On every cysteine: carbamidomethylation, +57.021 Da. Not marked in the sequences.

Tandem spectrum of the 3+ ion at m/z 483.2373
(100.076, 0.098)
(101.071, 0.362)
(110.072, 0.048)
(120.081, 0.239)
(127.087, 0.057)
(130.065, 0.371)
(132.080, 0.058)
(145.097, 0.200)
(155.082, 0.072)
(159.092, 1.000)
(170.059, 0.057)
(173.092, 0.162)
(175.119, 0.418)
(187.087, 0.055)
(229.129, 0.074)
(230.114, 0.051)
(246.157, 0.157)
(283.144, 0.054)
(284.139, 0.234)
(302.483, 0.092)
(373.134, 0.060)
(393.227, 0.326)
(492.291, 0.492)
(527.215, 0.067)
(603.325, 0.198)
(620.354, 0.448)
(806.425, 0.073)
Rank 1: ATQEDPWQVFAR
Est. probability: 0.99
PTMs: none
Formula: C65H94N18O20
Calculated mass: 1446.6892 Da
Mass error: +0.6 ppm
Matched intensity: 85%
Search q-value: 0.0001
Residues the ladder does not order: A1-T2, Q3-P6
Identified fragments: 101.07 -> immonium Q, 120.08 -> immonium F, 145.10 -> a2, 155.08 -> b2-H2O, 159.09 -> immonium W, 173.09 -> b2, 175.12 -> y1, 229.13 -> y2-NH3, 230.11 -> int. TQ, 246.16 -> y2, 283.14 -> b3-H2O, 284.14 -> int. PW, 373.13 -> int. QED, 393.23 -> y3, 492.29 -> y4, 527.22 -> b5-H2O, 603.33 -> y5-NH3, 620.35 -> y5, 806.43 -> y6

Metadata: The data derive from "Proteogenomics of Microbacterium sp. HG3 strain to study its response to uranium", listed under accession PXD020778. Material from Microbacterium sp. was analysed. Recorded for this sample: strain: HG3. The proteins were cleaved with trypsin. Mass spectrometer: Q Exactive HF.